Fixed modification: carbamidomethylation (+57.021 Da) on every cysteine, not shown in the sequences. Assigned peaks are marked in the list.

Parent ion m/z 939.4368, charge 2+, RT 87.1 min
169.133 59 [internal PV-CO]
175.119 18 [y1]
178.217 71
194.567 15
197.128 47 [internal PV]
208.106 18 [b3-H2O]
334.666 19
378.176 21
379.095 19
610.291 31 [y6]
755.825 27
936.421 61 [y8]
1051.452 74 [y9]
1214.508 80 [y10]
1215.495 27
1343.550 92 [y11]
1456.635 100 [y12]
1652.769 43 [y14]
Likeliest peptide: GPAPVLEYDYYGAYGSR
Probability correct: 99%
Mods: none; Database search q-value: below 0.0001; Source protein: Sarcosine dehydrogenase, mitochondrial (SARDH, Q9UL12); Position in protein: 515-531

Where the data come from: The sample was prepared from Homo sapiens. The sample: material: retinal pigment epithelium, organelle-enriched fraction; clinical group: no AMD (Minnesota Grading System stage 1). Enzymatic digestion was performed using trypsin. For these measurements the instrument was Orbitrap Fusion Lumos.